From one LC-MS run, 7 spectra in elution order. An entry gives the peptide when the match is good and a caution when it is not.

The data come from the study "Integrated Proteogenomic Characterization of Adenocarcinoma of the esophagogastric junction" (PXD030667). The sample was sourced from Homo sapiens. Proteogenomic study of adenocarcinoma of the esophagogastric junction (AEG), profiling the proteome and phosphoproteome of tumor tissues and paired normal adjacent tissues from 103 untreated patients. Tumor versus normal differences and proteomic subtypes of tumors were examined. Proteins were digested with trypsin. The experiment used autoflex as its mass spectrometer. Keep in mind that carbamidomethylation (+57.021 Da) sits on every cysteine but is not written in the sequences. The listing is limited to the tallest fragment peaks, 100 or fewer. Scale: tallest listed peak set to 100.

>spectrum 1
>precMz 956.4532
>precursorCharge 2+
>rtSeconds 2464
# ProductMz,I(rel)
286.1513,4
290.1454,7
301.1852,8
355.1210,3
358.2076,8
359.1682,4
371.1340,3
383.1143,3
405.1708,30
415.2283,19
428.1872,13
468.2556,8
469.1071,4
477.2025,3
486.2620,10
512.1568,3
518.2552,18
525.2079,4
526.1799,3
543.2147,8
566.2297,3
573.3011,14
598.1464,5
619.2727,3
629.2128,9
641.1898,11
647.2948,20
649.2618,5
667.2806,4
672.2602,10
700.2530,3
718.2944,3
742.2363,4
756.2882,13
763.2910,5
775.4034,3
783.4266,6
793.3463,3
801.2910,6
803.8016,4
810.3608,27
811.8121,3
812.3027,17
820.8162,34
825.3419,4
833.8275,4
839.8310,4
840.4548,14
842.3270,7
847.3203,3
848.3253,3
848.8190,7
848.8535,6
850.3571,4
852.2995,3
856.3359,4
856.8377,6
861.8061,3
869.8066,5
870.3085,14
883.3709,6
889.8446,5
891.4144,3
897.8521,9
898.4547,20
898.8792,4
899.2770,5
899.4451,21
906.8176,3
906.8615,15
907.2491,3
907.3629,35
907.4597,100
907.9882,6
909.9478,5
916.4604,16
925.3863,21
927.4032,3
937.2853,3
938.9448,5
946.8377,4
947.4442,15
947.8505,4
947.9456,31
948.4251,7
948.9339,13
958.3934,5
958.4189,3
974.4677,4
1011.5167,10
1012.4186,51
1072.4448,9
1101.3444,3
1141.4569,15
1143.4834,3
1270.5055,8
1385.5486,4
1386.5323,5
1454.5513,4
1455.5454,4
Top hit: RES[Phospho]LTSFGNGPLSAGGPGK (prob. 0.98)
Chemical formula: C78H127N24O30P; Matched intensity: 29%; Backbone bonds with an ion: 12 of 18; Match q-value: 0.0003; Observed mass: 1910.892 Da
Peak assignments:
301.1852 → y3
358.2076 → y4
415.2283 → y5
486.2620 → y6
573.3011 → y7
783.4266 → y9
840.4548 → y10
1011.5167 → y12
286.1513 → b2
566.2297 → b4
667.2806 → b5
958.3934 → b8
1072.4448 → b9
468.2556 → b4-H3PO4
649.2618 → b5-H2O
883.3709 → b7-H2O
974.4677 → b9-H3PO4
907.4597 → precursor-H3PO4 2+
947.4442 → precursor-H2O 2+
947.9456 → precursor-NH3 2+

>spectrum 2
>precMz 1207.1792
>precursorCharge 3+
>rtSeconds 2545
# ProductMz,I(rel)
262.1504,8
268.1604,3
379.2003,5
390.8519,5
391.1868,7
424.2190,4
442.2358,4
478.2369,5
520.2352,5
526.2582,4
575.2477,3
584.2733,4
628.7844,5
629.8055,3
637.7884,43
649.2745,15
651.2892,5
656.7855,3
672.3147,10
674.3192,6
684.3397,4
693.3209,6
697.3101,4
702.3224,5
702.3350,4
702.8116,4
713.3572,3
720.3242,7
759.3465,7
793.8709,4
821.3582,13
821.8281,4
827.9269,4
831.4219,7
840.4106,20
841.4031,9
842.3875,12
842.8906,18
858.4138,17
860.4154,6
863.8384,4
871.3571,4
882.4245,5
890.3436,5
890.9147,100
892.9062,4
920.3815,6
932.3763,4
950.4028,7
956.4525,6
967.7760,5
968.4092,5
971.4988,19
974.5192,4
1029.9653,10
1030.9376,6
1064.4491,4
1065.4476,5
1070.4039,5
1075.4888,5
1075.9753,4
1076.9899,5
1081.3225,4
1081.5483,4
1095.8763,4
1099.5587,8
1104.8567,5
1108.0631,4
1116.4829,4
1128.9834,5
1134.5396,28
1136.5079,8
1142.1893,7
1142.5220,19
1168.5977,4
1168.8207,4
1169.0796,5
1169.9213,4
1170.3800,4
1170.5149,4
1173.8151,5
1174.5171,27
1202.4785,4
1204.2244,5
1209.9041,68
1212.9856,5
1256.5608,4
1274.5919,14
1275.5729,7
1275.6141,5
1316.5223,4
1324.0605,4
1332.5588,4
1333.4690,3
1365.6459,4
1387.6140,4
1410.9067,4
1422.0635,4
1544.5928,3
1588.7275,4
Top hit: APVSSTESVIQS[Phospho]NT[Phospho]PT[Phospho]PPPSQPLNETAEEESR (prob. 0.95)
Chemical formula: C141H230N39O66P3; Matched intensity: 51%; Backbone bonds with an ion: 20 of 31; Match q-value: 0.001; Observed mass: 3618.516 Da
Peak assignments:
262.1504 → y2
391.1868 → y3
520.2352 → y4
649.2745 → y5
720.3242 → y6
821.3582 → y7
950.4028 → y8
1064.4491 → y9
1274.5919 → y11
637.7884 → y11 2+
793.8709 → y14 2+
842.3875 → y15 2+
890.9147 → y16 2+
1029.9653 → y18 2+
268.1604 → b3
442.2358 → b5
672.3147 → b7
759.3465 → b8
858.4138 → b9
971.4988 → b10
1099.5587 → b11
932.3763 → y8-H2O
1256.5608 → y11-H2O
628.7844 → y11-H2O 2+
693.3209 → y12-NH3 2+
1332.5588 → y23-H3PO4 2+
1422.0635 → y24-H2O 2+
424.2190 → b5-H2O
840.4106 → b9-H2O
1081.5483 → b11-H2O
1168.5977 → b12-H3PO4
1544.5928 → b14-NH3
1174.5171 → precursor-H3PO4 3+
842.8906 → y15 2+ isotope
1065.4476 → y9 isotope

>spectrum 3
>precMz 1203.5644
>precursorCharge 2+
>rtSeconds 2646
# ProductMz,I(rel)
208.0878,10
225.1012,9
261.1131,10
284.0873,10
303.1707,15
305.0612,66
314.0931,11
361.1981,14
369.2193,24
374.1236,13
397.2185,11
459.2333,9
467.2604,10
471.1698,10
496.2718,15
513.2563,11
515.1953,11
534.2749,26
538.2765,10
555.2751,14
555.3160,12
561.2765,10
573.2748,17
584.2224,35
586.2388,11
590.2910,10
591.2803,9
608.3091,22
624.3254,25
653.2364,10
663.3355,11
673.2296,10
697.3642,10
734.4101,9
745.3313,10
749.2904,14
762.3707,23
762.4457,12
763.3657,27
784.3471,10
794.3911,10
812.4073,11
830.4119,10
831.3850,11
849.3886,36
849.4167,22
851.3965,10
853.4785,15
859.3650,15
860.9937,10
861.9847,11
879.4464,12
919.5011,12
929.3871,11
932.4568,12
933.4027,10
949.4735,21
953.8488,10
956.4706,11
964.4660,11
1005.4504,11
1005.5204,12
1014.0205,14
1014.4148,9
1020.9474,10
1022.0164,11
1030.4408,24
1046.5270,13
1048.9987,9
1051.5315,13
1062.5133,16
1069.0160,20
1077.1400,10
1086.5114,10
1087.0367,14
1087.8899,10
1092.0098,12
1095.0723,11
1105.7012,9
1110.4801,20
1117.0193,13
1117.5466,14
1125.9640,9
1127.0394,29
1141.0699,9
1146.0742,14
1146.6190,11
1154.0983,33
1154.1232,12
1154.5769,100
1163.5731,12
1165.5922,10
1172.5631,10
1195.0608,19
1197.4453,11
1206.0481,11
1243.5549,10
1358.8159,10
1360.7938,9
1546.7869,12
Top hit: HS[Phospho]PLSSGISTPVTNVSPMHLQH (prob. 0.99)
Chemical formula: C100H161N30O35PS; Matched intensity: 34%; Backbone bonds with an ion: 9 of 21; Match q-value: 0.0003; Observed mass: 2405.114 Da
Peak assignments:
397.2185 → y3
534.2749 → y4
762.3707 → y6
849.4167 → y7
1062.5133 → y9
1163.5731 → y10
1051.5315 → y20 2+
305.0612 → b2
515.1953 → b4
859.3650 → b8
1243.5549 → b12
1005.4504 → b19 2+
745.3313 → y6-NH3
831.3850 → y7-H2O
584.2224 → b5-H2O
591.2803 → b6-H3PO4
949.4735 → b10-H3PO4
1046.5270 → b11-H3PO4
1546.7869 → b16-H3PO4
956.4706 → b19-H3PO4 2+
1117.0193 → b21-H2O 2+
374.1236 → a3
1154.5769 → precursor-H3PO4 2+
1195.0608 → precursor-NH3 2+

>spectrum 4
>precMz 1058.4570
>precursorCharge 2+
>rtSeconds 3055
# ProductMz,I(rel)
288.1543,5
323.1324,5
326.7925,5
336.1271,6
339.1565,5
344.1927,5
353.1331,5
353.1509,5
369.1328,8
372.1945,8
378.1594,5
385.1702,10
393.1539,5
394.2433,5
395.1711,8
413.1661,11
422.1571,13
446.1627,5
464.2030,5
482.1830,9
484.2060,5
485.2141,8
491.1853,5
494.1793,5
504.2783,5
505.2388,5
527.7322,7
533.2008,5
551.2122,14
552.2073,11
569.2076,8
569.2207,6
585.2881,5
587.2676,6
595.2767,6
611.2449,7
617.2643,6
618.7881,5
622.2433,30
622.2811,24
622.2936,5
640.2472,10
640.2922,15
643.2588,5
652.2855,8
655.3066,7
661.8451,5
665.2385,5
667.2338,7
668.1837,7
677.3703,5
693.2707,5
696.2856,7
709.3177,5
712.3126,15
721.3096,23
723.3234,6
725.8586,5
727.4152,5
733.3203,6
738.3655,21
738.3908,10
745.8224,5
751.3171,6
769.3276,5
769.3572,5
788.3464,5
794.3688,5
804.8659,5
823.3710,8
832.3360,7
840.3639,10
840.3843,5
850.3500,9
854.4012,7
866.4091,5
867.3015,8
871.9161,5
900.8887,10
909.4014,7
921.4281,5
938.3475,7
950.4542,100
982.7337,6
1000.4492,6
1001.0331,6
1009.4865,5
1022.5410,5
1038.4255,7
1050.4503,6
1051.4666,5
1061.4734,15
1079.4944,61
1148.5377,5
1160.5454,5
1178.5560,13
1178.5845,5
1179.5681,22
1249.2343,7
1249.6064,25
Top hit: SLSS[Phospho]PDAEAVEPDFSSIER (prob. 0.90); SLS[Phospho]SPDAEAVEPDFSSIER (prob. 0.05)
Too few site-determining ions to place the modification firmly.
Chemical formula: C86H135N22O38P; Matched intensity: 37%; Backbone bonds with an ion: 9 of 18; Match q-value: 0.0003; Observed mass: 2114.899 Da
Peak assignments, assuming the first:
504.2783 → y4
738.3655 → y6
950.4542 → y8
1079.4944 → y9
1178.5560 → y10
1249.6064 → y11
288.1543 → b3
552.2073 → b5
667.2338 → b6
867.3015 → b8
938.3475 → b9
1061.4734 → y9-H2O
1160.5454 → y10-H2O
909.4014 → y17-H3PO4 2+
640.2922 → b7-H3PO4
769.3276 → b8-H3PO4
840.3639 → b9-H3PO4
1009.4865 → precursor-H3PO4 2+
413.1661 → int. PDAE

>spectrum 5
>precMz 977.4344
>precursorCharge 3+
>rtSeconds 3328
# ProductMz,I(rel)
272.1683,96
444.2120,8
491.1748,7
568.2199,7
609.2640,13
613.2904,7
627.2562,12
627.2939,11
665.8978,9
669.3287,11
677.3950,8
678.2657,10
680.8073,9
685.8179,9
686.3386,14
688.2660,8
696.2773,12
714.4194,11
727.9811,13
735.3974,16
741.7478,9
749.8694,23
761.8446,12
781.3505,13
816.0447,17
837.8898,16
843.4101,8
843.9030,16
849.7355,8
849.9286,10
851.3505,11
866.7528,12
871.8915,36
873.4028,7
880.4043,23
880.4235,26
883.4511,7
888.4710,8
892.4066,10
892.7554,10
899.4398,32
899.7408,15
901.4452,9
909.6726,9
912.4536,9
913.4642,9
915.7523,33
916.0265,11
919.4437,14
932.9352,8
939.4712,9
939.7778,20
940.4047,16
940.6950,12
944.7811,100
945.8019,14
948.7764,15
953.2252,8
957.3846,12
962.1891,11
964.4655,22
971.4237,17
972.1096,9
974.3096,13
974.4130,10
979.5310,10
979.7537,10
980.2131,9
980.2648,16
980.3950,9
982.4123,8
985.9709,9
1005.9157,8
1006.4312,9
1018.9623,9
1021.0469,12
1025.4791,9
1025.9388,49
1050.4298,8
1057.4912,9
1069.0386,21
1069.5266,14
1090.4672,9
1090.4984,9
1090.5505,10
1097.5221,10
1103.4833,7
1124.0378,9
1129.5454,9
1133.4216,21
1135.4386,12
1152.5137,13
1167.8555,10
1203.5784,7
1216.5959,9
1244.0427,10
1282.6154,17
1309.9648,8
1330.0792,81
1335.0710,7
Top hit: SFS[Phospho]PKS[Phospho]PLELGEKLS[Phospho]PLPGGPGAGDPR (prob. 0.60); S[Phospho]FSPKS[Phospho]PLELGEKLS[Phospho]PLPGGPGAGDPR (prob. 0.20); S[Phospho]FS[Phospho]PKSPLELGEKLS[Phospho]PLPGGPGAGDPR (prob. 0.10)
Too few site-determining ions to place the modification firmly.
Observed mass: 2929.281 Da
Peak assignments, assuming the first:
272.1683 → y2
444.2120 → y4
669.3287 → y7
880.4235 → y10
1090.5505 → y12
685.8179 → y14 2+
749.8694 → y15 2+
899.4398 → y18 2+
1069.0386 → y21 2+
1152.5137 → y22 2+
1216.5959 → y23 2+
627.2562 → b5
1133.4216 → b9
1025.9388 → b17 2+
1244.0427 → b23 2+
1330.0792 → b25 2+
696.2773 → b6-H3PO4
871.8915 → b15-H3PO4 2+
1025.4791 → b18-H3PO4 2+
944.7811 → precursor-H3PO4 3+
971.4237 → precursor-H2O 3+

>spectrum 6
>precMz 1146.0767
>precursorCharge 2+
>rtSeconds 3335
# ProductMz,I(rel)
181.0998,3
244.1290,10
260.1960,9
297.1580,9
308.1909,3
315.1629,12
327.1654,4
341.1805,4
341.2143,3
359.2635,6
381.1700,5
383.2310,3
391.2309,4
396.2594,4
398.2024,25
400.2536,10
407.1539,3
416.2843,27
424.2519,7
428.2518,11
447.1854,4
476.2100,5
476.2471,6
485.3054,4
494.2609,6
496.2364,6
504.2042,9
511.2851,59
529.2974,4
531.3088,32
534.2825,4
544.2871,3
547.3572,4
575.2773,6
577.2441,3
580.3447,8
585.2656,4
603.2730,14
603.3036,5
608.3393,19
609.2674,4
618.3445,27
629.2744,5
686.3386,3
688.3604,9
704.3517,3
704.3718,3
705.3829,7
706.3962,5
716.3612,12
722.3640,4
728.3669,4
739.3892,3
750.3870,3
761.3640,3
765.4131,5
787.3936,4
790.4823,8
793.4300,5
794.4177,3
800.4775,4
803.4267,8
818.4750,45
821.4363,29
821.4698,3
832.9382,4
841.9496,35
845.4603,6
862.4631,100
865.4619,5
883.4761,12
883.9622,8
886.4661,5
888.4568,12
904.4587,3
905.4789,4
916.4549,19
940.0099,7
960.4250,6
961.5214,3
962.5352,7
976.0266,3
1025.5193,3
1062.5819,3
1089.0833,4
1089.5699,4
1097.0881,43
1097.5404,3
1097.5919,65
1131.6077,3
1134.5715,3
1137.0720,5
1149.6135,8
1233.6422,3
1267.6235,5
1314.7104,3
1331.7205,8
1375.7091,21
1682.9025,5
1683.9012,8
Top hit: DKAITPPLPEST[Phospho]VPFSN[Deamidated]GVLK (prob. 0.90)
Chemical formula: C101H164N23O35P; Matched intensity: 58%; Backbone bonds with an ion: 14 of 20; Observed mass: 2290.139 Da
Peak assignments:
260.1960 → y2
359.2635 → y3
416.2843 → y4
531.3088 → y5
618.3445 → y6
765.4131 → y7
862.4631 → y8
961.5214 → y9
244.1290 → b2
315.1629 → b3
428.2518 → b4
529.2974 → b5
1062.5819 → b10
1149.6135 → b11
832.9382 → y16-H3PO4 2+
883.4761 → y17-H3PO4 2+
940.0099 → y18-H3PO4 2+
297.1580 → b3-H2O
511.2851 → b5-H2O
608.3393 → b6-H2O
705.3829 → b7-H2O
818.4750 → b8-H2O
1131.6077 → b11-H2O
1331.7205 → b13-H3PO4
400.2536 → a4
1097.0881 → precursor-H3PO4 2+
1137.0720 → precursor-H2O 2+
383.2310 → int. AITP
407.1539 → int. FSN[Deamidated]G
447.1854 → int. PFSN[Deamidated]
504.2042 → int. PFSN[Deamidated]G
603.2730 → int. PFSN[Deamidated]GV
1097.5919 → precursor-H3PO4 2+ isotope

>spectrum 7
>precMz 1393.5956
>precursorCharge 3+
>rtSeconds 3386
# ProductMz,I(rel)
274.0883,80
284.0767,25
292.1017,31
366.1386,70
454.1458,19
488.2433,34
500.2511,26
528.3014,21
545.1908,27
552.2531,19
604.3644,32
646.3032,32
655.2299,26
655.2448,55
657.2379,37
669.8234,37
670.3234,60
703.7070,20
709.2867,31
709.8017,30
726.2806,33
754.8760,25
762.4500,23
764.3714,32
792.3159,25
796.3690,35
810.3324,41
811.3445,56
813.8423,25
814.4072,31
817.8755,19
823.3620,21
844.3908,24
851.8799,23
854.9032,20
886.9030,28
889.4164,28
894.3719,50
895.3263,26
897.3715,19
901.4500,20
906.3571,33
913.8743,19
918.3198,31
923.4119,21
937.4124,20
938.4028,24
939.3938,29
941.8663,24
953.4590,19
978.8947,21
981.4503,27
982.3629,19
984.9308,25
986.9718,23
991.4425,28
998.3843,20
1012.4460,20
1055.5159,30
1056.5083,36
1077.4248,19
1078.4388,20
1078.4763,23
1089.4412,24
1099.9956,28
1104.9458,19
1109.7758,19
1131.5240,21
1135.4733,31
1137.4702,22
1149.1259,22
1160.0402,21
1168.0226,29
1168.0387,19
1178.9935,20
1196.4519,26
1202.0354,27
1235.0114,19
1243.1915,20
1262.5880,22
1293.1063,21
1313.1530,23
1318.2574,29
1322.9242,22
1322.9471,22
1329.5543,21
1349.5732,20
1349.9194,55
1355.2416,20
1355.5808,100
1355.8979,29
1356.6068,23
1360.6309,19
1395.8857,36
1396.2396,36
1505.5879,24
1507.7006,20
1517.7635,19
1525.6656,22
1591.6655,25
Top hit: QSHFPETLGPPSASS[Phospho]PESPVLAAS[Phospho]PEPWGPSPAAS[Phospho]PESR (prob. 0.15); QSHFPETLGPPSASSPES[Phospho]PVLAAS[Phospho]PEPWGPSPAAS[Phospho]PESR (prob. 0.10); QSHFPETLGPPSASS[Phospho]PES[Phospho]PVLAASPEPWGPSPAAS[Phospho]PESR (prob. 0.05); QSHFPETLGPPS[Phospho]ASSPESPVLAAS[Phospho]PEPWGPSPAAS[Phospho]PESR (prob. 0.05); something unlisted (prob. 0.65)
Too few site-determining ions to place the modification firmly.
Observed mass: 4177.765 Da
Peak assignments, assuming the first:
488.2433 → y4
655.2448 → y5
726.2806 → y6
894.3719 → y8
1078.4388 → y10
1135.4733 → y11
709.8017 → y13 2+
906.3571 → y16 2+
941.8663 → y17 2+
1591.6655 → y30 2+
813.8423 → y15-H2O 2+
984.9308 → y19-H3PO4 2+
709.2867 → b6-NH3
810.3324 → b7-NH3
923.4119 → b8-NH3